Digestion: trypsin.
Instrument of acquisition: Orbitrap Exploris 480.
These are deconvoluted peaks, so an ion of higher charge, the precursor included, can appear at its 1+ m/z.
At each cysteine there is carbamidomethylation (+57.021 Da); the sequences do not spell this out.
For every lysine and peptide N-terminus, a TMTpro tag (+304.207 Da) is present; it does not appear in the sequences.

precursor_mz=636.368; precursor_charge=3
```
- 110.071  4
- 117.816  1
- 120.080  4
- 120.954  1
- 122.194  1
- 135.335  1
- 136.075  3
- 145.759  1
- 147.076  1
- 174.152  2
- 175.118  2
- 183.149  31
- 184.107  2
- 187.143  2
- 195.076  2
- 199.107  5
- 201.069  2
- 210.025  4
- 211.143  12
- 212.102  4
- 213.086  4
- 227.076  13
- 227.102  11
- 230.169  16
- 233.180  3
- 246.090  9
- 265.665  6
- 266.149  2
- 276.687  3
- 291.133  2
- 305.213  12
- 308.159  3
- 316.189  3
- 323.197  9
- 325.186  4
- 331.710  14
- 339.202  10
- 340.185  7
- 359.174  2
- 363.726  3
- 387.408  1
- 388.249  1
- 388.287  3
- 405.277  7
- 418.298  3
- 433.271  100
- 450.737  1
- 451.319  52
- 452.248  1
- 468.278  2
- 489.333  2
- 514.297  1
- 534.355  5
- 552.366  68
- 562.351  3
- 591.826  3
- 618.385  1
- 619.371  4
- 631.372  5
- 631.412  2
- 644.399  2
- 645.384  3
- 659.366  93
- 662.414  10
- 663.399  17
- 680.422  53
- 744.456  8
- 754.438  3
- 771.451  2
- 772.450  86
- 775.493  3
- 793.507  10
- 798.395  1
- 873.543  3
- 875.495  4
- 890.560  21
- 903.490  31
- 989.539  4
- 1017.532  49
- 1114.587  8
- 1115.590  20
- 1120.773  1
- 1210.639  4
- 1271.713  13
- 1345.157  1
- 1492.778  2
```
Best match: QPELMNPLQTK
Confidence: very strong
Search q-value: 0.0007 | Observed mass: 1906.082 Da | Order not fixed by the main ion series: P2-E3
Peak assignments: b1 (433.271); b3 (659.366); b4 (772.450); y2 (552.366); y3 (680.422); y1 (451.319); b6 (1017.532); internal PL-28 (183.149); b5 (903.490); y5 (890.560); y3-17 (663.399); y3-18^2 (331.710); cleaved tag (305.213); internal PL (211.143); internal PE (227.102); y3-18 (662.414); internal PLQ (339.202); y4 (793.507); internal MN (246.090); a4 (744.456); b7 (1114.587); a1 (405.277); internal PEL (340.185); a3 (631.372); y2-18 (534.355); internal PE-28 (199.107); internal NP (212.102); b8-17 (1210.639); a5 (875.495); a6 (989.539); internal NPL (325.186); y4-18 (775.493); b4-18 (754.438); y2^2 (276.687); internal LMN (359.174); internal NP-28 (184.107); y4-18^2 (388.249)